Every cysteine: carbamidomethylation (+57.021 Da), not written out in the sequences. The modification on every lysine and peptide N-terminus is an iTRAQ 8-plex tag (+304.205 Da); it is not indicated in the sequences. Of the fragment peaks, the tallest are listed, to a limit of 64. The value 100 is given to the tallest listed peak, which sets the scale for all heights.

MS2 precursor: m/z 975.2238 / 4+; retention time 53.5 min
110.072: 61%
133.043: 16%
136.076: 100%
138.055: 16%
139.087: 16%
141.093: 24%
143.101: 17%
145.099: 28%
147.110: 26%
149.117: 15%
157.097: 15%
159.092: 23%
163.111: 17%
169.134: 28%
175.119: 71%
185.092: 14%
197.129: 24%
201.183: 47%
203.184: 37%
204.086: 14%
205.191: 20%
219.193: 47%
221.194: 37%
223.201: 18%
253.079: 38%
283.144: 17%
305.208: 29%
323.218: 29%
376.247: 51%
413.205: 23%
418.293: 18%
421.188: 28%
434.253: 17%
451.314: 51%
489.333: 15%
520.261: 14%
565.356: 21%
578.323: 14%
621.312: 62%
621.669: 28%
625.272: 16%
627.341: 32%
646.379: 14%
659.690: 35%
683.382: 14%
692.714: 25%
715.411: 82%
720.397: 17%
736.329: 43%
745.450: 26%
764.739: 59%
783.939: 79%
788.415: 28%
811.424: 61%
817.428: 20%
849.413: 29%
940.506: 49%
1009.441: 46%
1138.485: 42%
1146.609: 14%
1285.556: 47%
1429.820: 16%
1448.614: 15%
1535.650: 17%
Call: AIQSMRPLLDHPSEPVTDASYFECLDTVMDR
Probability correct: 0.99
Modified residues: only the fixed ones
Molecular formula: C161[13C]7H265N44[15N]O55S3
Calculated mass: 3896.8690 Da
Cleavages seen: 19 of 30
Source protein: Talin-1 (C7M84_017128, A0A423SL60)
Neutral mass: 3896.866 Da
Residues the ladder does not order: Q3-D10, P12-E14, T17-D18, M29-D30
Interpreted peaks: 136.076 Y immonium, 715.411 b10^2+, 783.939 b11^2+, 175.119 y1, 621.312 y5, 110.072 H immonium, 764.739 b18^3+, 376.247 b1, 940.506 b14^2+, 1285.556 y10, 1009.441 y8, 736.329 y6, 1138.485 y9, 659.690 b15^3+, 627.341 b14^3+, 849.413 y7, 788.415 b19^3+, 421.188 y3, 169.134 internal PV-28, 692.714 b16^3+, 197.129 internal PV, 413.205 internal SEPV, 817.428 b20^3+, 1535.650 y12, 1429.820 b10, 133.043 C(cam) immonium, 157.097 internal PS-28, 1448.614 y11, 489.333 b2, 520.261 y4, 1146.609 b18^2+, 185.092 internal PS

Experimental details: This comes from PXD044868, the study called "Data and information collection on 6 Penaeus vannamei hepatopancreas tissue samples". This sample is of Penaeus vannamei origin. Sample details: material: hepatopancreas; treatment: white spot syndrome virus infection; time: 12 h post infection. Digestion protease: trypsin. MS used: Q Exactive HF.